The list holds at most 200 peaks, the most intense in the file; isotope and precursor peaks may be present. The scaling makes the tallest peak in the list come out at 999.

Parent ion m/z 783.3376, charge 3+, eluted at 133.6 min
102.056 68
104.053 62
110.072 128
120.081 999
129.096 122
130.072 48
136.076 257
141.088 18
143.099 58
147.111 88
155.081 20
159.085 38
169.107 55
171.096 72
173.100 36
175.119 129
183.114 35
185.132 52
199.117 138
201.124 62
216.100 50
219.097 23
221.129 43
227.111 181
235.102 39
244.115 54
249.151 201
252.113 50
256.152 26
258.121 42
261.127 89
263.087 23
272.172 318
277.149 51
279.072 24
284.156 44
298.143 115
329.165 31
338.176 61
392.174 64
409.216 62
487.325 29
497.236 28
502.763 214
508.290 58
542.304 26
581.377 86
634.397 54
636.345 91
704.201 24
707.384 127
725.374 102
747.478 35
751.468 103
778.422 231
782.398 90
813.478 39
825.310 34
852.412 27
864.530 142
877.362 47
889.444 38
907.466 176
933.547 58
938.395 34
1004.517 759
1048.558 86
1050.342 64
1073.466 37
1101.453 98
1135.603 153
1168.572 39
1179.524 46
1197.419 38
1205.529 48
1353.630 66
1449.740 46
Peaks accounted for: 175.12 [y1 +R] | 409.22 [y3 +AY] | 508.29 [y4 +V] | 636.35 [y5 +Q] | 707.38 [y6 +A] | 778.42 [y7 +A] | 907.47 [y8 +E] | 1004.52 [y9 +P] | 502.76 [y9^2+] | 263.09 [b2 +LC[Methylthio]] | 1050.34 [b11] | 1197.42 [b12 +F] | 889.44 [y8-H2O] | 704.20 [b7-H2O] | 497.24 [PEAAQ internal] | 102.06 [imm E] | 120.08 [imm F] | 136.08 [imm Y]
Putative peptide: LC[Methylthio]GGDDDAAGEFFPEAAQVAYR
Assignment confidence: confident
Modified residues: methylthio (MMTS) blocking on C2; Formula: C101H146N26O35S2; Calculated monoisotopic mass: 2346.9885 Da; Precursor error: +1.0 ppm; Share of listed intensity explained: 45%; Bonds covered: 11 of 21; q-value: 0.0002; Order taken from the database: L1-C2, G3-E11, A20-Y21

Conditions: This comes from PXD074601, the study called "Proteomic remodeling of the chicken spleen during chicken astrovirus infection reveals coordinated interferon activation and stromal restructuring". The sample under study is from Gallus gallus. Experimental condition: strain: specific-pathogen-free White Leghorn; material: spleen; time: 4 days post-infection. The digest was prepared with trypsin. Tandem mass spectra were obtained on Q Exactive.